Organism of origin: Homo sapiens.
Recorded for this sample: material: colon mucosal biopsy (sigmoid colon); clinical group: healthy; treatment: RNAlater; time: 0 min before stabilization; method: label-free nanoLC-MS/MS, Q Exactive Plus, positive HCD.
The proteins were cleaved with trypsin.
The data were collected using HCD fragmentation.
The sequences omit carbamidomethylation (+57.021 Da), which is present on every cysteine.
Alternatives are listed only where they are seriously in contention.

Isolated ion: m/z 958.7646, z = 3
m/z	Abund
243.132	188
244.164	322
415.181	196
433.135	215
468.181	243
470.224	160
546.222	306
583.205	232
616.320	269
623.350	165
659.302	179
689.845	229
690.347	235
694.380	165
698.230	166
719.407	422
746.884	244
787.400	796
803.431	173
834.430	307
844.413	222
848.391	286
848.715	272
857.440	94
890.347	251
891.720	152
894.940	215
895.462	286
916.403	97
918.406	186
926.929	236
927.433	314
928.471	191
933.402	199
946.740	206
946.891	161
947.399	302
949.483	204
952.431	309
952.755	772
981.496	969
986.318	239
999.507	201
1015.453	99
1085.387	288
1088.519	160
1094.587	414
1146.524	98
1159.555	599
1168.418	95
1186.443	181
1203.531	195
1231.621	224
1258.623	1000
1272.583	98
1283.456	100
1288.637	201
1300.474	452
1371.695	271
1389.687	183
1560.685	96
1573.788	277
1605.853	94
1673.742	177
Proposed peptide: SNEHDDCQVTNPSTGHLFDLSSLSGR with an M+1 precursor
How sure: good, 90%
Molecular formula: C117H181N37O46S | Explained intensity: 54% | Measured neutral mass: 2873.272 Da (M+1 peak) | Stretches of unproven order: S1-H4, C7-Q8, P12-S13, L20-R26
Fragment ions: y7 at 719.41; y8 at 834.43; y9 at 981.50; y10 at 1094.59; y11 at 1231.62; y11^2+ at 616.32; y12 at 1288.64; y13 at 1389.69; y15 at 1573.79; y15^2+ at 787.40; y16^2+ at 844.41; y17^2+ at 894.94; y20^2+ at 1088.52; y22^2+ at 1203.53; b4 at 468.18; b5 at 583.21; b6 at 698.23; b8 at 986.32; b9 at 1085.39; b10 at 1186.44; b11 at 1300.47; b16^2+ at 890.35; b17^2+ at 946.89; y13-H2O at 1371.70; y19-H2O^2+ at 999.51; b10-H2O at 1168.42; b11-NH3 at 1283.46; prec-H2O^3+ at 952.43; prec-NH3^3+ at 952.76; b17^2+ isotope at 947.40